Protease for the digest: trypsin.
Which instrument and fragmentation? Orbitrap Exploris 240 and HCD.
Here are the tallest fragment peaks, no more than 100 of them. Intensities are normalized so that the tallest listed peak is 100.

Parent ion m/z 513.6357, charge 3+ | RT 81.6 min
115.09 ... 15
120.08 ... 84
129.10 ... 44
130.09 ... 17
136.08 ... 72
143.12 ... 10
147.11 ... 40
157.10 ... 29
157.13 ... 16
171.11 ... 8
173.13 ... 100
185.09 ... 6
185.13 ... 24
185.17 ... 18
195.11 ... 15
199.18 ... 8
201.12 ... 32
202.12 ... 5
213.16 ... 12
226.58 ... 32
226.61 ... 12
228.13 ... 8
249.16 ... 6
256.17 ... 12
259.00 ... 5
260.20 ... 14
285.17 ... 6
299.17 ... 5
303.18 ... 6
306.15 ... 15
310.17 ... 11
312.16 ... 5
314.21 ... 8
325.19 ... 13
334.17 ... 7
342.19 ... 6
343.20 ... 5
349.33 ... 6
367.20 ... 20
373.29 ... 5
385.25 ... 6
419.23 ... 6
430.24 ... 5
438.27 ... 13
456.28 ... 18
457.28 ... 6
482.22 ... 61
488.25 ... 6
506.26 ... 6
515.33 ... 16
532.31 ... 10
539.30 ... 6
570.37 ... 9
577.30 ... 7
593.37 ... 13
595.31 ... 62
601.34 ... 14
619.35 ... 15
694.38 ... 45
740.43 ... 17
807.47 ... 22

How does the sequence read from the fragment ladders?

The precursor, m/z 513.6357 with charge state 3+, has neutral mass 1537.885 Da.

Starting from water plus a proton (19.018), the y series reads from the C-terminus:
y1 147.11: +128.09 = K
y2 310.17: +163.06 = Y
y3 367.20: +57.03 = G
y4 482.22: +115.02 = tentatively D
y5 595.31: +113.09 = L/I
y6 694.38: +99.07 = V
y7 807.47: +113.09 = L/I
Interval from the last y ion to the full peptide (MH+): 731.42 = an unresolved gap

b-ion ladder, read starting at the N-terminus, from a single proton (1.007):
b2 201.12: +200.11 = a gap (could be L/I + S, or T + V, in either order)
b3 314.21: +113.09 = L/I
b4 385.25: +71.04 = A
b5 456.28: +71.03 = A
b6 619.35: +163.07 = Y

The complement of y 807.47 lies 113.08 from b 619.35: L/I

These singly charged ions give only part of the sequence: [gap 200.11]LAAYLLVL[gap 115.02]GYK. Mass does not tell L from I, so L stands for either.

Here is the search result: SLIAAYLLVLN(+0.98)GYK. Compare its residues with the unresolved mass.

200.11 = SL (calculated 200.116)
115.02 = N(+0.98) (calculated 115.027)
The peptide's calculated mass is 1537.876 Da.

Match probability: 0.99
Ions assigned:
  147.11 y1
  310.17 y2
  367.20 y3
  482.22 y4
  595.31 y5
  694.38 y6
  807.47 y7
  201.12 b2
  314.21 b3
  385.25 b4
  456.28 b5
  619.35 b6
  129.10 y1-H2O
  130.09 y1-NH3
  438.27 b5-H2O
  601.34 b6-H2O
  173.13 a2
  157.13 internal-IA-CO
  185.13 internal-IA
  185.17 internal-LV-CO
  213.16 internal-LV
  256.17 internal-IAA
  306.15 internal-AAY
  419.23 internal-IAAY
  136.08 imm. Y